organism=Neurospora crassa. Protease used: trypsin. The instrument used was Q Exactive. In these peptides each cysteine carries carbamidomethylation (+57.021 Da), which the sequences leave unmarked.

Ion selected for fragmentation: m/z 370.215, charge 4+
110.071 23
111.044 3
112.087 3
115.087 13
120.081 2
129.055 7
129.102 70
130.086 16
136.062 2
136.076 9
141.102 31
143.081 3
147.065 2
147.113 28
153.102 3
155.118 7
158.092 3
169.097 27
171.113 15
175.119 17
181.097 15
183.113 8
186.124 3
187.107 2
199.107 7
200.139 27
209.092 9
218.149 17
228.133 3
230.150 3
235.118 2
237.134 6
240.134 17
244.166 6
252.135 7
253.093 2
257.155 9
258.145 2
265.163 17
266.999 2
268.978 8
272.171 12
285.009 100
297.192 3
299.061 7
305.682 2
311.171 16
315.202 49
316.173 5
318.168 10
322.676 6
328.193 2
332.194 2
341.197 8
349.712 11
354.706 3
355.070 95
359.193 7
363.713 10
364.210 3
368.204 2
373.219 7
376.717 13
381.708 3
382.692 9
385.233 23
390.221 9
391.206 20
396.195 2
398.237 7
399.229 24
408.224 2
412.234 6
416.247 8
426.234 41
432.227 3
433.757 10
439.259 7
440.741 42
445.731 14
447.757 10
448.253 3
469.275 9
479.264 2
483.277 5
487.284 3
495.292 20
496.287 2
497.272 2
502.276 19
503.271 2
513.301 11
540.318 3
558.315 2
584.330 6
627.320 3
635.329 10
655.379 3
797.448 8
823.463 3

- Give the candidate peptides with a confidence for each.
  KETKPAAAPAPTPAK (confidence 99%)

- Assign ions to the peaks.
  129.102: y(1)-H2O
130.086: y(1)-NH3
147.113: y(1)
200.139: y(2)-H2O
218.149: y(2)
230.150: a(2)
240.134: b(2)-H2O
257.155: y(5)(2+)
258.145: b(2)
297.192: y(3)-H2O
311.171: int(PAAA)
315.202: y(3)
328.193: b(6)(2+)
332.194: y(7)-H2O(2+)
341.197: y(7)(2+)
354.706: b(7)-H2O(2+)
359.193: b(3)
363.713: b(7)(2+)
368.204: y(8)-NH3(2+)
376.717: y(8)(2+)
390.221: b(8)-H2O(2+)
398.237: y(4)-H2O
399.229: b(8)(2+)
408.224: int(PAAAP)
412.234: y(9)(2+)
416.247: y(4)
447.757: b(9)(2+)
469.275: b(4)-H2O
479.264: int(PAAAPA)
483.277: b(10)(2+)
487.284: b(4)
495.292: y(5)-H2O
496.287: y(11)(2+)
513.301: y(5)
584.330: b(5)
655.379: b(6)
797.448: b(8)
823.463: y(9)

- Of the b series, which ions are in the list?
  b2, b3, b4, b5, b6, b7, b8, b9 and b10.

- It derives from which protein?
  dihydrolipoyllysine-residue succinyltransferase (NCU02438, Q7S3Y3), residues 153 to 167.

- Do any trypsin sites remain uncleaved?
  It contains 1, located after K1.